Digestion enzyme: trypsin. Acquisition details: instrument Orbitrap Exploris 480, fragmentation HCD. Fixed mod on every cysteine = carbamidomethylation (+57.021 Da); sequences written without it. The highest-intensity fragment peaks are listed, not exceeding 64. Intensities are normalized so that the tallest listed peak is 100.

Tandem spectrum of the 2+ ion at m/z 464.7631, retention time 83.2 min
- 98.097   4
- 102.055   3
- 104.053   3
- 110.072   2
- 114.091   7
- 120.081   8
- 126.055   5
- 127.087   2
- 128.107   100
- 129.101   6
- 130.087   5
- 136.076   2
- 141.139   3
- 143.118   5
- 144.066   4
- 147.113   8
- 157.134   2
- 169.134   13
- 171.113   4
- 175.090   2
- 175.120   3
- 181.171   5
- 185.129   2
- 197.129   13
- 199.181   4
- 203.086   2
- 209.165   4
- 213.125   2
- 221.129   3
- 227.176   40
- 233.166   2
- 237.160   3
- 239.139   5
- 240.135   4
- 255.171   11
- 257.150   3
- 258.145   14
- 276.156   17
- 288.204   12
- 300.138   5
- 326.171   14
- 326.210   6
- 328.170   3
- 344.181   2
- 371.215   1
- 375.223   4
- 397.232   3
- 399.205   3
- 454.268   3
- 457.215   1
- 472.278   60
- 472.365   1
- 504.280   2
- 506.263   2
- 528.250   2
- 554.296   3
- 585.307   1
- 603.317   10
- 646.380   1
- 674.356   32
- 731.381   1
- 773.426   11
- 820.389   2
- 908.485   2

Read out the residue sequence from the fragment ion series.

For the precursor at m/z 464.7631 in charge state 2+, the neutral mass is 927.512 Da.

Series: y; read from: C-terminus; start: water plus a proton (19.018):
y1 147.113: +128.095 = K
y2 276.156: +129.043 = E
y3 375.223: +99.067 = V
y4 472.278: +97.055 = P
y5 603.317: +131.039 = M
y6 674.356: +71.039 = A
y7 773.426: +99.070 = V
Spacing between the final y ion and MH+: 155.09 = L/I with the terminal +42.01

The b ions, taken from the N-terminus, build up from a proton (1.007):
b 255.171: +254.164 = a gap, left open
b 326.210: +71.039 = A
b 554.296: +228.086 = a gap that may be M + P, or N + N (this step gives no order)
Subtracting water and the last b ion from MH+: 356.21 = a gap, left open

Result: (ac)-LVAMPVEK, 927.510 Da (calculated). Caveat: nothing in these steps tells L from I.

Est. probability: 0.90
Fragment assignments: 147.11 y1, 276.16 y2, 375.22 y3, 472.28 y4, 603.32 y5, 674.36 y6, 773.43 y7, 255.17 b2, 326.21 b3, 554.30 b5, 129.10 y1-H2O, 130.09 y1-NH3, 258.15 y2-H2O, 454.27 y4-H2O, 585.31 y5-H2O, 237.16 b2-H2O, 128.11 a1, 227.18 a2, 143.12 int(VA-CO), 169.13 int(PV-CO), 171.11 int(VA), 175.09 int(AM-CO), 197.13 int(PV), 203.09 int(AM), 300.14 int(AMP), 326.17 int(PVE), 328.17 int(MPV), 399.21 int(VAMP), 457.22 int(MPVE), 102.06 imm. E, 104.05 imm. M